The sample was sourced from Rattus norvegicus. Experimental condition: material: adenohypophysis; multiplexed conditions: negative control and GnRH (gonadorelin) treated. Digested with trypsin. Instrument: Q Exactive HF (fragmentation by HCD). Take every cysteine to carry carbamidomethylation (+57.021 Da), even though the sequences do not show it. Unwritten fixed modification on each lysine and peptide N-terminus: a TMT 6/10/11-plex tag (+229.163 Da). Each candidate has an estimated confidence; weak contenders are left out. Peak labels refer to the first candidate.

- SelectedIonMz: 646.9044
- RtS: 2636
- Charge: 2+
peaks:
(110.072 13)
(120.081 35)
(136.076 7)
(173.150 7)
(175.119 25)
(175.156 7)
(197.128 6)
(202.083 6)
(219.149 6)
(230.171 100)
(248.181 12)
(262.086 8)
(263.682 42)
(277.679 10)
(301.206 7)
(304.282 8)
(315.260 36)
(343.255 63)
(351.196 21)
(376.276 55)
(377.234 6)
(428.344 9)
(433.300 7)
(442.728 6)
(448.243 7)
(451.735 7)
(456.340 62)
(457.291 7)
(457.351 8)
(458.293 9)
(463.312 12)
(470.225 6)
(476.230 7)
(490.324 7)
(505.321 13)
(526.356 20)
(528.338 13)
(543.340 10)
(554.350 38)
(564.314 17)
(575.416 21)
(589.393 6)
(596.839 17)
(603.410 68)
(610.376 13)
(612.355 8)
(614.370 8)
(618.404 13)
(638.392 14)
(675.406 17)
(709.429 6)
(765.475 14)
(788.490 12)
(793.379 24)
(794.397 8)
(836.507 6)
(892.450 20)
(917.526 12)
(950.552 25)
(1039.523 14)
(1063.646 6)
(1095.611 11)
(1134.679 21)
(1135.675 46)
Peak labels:
y1: 376.276
y2: 505.321
y3: 618.404
y4: 765.475
y5: 836.507
y6: 950.552
b1: 343.255
b2: 457.291
b3: 528.338
b4: 675.406
b5: 788.490
b6: 917.526
a1: 315.260
parent-NH3(2+): 638.392
Imm-F: 120.081
intact tag: 230.171
Best candidate: INAFIEK 50% / LNAFLEK 50%
These differ only by I and L, which have the same mass.
Observed mass: 1291.794 Da